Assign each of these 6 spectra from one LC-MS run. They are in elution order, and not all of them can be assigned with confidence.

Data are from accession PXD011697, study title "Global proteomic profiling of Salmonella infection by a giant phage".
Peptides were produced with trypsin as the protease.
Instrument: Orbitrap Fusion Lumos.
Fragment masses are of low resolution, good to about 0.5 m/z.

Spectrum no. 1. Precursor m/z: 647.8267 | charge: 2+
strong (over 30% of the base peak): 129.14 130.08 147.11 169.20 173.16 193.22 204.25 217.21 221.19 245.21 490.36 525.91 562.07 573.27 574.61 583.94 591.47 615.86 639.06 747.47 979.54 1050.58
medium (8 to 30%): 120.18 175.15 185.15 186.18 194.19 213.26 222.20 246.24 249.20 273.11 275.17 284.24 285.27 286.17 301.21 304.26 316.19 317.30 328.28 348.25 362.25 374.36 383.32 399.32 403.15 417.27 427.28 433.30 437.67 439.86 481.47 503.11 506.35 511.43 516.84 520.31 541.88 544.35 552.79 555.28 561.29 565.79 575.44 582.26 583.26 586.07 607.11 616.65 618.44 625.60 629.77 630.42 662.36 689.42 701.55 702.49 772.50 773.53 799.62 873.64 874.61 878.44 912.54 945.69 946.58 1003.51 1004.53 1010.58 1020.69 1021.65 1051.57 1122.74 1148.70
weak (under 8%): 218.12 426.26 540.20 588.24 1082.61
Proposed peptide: LMATMK(cam)EASAGK [75%]
Marked peaks:
y1-18 129.14
y1 147.11
y2-18 186.18
y2 204.25
a2 217.21
b2 245.21
y3 275.17
b3 316.19
y4 362.25
y7^2 374.36
b4-18 399.32
b4 417.27
y5 433.30
y8^2 439.86
y9^2 490.36
a5 520.31
y10^2 525.91
y6-18 544.35
y11^2 591.47
parent-18^2 639.06
y7 747.47
y8 878.44
y9 979.54
b9-17 1003.51
y10 1050.58
y10 iso1 1051.57

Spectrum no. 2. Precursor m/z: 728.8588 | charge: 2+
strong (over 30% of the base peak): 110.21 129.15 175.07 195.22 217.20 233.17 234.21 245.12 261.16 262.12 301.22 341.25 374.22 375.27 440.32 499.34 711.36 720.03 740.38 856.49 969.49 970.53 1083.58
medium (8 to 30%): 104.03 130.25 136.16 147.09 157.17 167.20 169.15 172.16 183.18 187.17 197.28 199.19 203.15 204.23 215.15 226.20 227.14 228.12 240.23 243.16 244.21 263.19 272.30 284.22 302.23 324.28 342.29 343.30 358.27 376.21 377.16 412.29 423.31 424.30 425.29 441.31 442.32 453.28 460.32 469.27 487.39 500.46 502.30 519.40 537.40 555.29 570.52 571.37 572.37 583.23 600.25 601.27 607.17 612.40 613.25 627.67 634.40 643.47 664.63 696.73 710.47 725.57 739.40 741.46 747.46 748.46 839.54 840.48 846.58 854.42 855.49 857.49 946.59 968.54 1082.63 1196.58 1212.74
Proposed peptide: MLEDQ(deam)NLISAHGK [70%] or MLEDQN(deam)LISAHGK [30%]
The doubt is over which residue is modified.
Marked peaks under the best match:
H immonium 110.21
y1-18 129.15
y1 147.09
y2-17 187.17
y2 204.23
a2 217.20
b2-18 227.14
b2 245.12
y3 341.25
b3 374.22
y4 412.29
y5 499.34
y5 iso1 500.46
b5-18 600.25
b5-17 601.27
y6 612.40
y6 iso1 613.25
parent-18^2 720.03
y7 725.57
y8 839.54
y9 968.54
y10 1083.58
y11 1212.74

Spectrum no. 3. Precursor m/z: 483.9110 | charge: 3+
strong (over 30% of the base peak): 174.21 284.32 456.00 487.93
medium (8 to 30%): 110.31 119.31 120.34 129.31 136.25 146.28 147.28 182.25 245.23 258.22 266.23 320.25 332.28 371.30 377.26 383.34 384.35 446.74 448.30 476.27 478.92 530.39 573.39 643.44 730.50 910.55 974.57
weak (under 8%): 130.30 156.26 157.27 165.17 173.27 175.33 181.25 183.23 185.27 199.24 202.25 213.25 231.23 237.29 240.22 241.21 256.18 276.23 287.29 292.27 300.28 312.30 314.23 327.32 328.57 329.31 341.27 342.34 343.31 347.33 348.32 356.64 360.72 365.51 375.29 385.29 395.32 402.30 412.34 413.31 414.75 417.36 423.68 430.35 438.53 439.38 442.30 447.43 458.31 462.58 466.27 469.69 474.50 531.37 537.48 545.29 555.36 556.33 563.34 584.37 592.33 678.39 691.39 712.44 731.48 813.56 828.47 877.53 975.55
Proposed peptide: TW(diox)GVPM(ox)SLFVHK [90%]
Marked peaks:
H immonium 110.31
y1 147.28
y2 284.32
a2 292.27
b2 320.25
b3 377.26
y3 383.34
y7^2 439.38
a4 448.30
b4-18 458.31
b4 476.27
y8-18^2 478.92
y8^2 487.93
y4 530.39
y4 iso1 531.37
y9^2 537.48
b5-18 555.36
b5 573.39
y5 643.44
y6 730.50
y6 iso1 731.48
y7 877.53
y8 974.57
y8 iso1 975.55

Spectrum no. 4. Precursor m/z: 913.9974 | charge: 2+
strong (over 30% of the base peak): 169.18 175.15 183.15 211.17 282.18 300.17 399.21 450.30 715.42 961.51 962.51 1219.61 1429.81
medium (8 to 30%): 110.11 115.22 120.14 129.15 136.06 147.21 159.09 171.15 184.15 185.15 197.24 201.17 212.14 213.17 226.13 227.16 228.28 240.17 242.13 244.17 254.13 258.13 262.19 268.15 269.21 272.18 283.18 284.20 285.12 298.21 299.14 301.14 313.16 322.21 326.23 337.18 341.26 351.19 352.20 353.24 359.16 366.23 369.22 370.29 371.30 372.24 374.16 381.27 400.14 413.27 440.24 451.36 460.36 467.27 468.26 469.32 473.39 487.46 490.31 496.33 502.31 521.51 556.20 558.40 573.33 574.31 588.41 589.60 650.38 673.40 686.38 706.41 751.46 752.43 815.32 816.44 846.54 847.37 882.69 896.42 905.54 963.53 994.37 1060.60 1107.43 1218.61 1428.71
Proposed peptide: N(deam)SPVPIGTVPIYQALEK [95%]
Marked peaks:
y1-18 129.15
Y immonium 136.06
y1 147.21
a2 175.15
b2-18 185.15
y2-18 258.13
a3 272.18
b3-18 282.18
b3 300.17
y3-18 or a4 371.30
b4-18 381.27
b4 399.21
b4 iso1 400.14
y4 460.36
a5 468.26
b5 496.33
y5 588.41
y6 751.46
y8 961.51
y9 1060.60
y11 1218.61
y13 1428.71

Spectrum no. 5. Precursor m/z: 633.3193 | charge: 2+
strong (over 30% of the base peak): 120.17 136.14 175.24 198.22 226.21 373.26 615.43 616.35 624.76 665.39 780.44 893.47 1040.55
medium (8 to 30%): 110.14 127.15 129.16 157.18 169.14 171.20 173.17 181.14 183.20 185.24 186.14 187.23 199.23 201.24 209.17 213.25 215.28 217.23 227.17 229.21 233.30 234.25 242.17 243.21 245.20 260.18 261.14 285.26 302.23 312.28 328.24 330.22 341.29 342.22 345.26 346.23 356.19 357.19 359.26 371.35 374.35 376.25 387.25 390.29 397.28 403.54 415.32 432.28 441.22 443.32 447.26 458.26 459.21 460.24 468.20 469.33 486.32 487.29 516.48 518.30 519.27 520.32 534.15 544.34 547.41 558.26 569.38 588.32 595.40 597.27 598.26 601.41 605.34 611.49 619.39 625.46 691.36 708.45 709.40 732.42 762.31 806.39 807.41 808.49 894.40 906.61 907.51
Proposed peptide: (+26)-QAFLDFFHSK [85%]
Marked peaks:
H immonium 110.14
F immonium 120.17
a1 127.15
y1-18 129.16
a2 198.22
b2-17 209.17
b2 226.21
y2 234.25
a3 345.26
b3-17 356.19
y3 371.35
b3 373.26
b3 iso1 374.35
b4 486.32
y4 518.30
b5 601.41
parent-18^2 624.76
y5 665.39
y6 780.44
y7 893.47
y7 iso1 894.40
y8 1040.55

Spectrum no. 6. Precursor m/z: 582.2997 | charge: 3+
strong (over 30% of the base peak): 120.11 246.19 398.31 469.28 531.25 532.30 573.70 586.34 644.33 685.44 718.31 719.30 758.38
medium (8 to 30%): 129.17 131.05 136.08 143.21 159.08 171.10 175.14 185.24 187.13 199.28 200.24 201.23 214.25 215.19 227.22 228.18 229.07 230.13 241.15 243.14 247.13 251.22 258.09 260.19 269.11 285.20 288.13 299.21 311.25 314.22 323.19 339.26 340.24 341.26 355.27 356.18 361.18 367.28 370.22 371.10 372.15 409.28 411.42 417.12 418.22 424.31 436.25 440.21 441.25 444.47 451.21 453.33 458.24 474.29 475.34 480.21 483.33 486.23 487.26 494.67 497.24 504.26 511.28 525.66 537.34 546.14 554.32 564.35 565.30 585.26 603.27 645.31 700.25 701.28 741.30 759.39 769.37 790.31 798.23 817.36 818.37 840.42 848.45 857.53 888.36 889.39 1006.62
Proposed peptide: (+26)-FNESVDVAVNLGIDAR [85%]
Marked peaks:
F immonium 120.11
y1 175.14
y2-17 229.07
y2 246.19
b2 288.13
y3 361.18
b3 417.12
y4 474.29
b4 504.26
y5 531.25
y5 iso1 532.30
b5-18 585.26
b5 603.27
y6 644.33
y6 iso1 645.31
b6-18 700.25
b6-17 701.28
b6 718.31
b6 iso1 719.30
y7-17 or b14-18^2 741.30
y7 758.38
y7 iso1 759.39
b7 817.36
y8 857.53
b8 888.36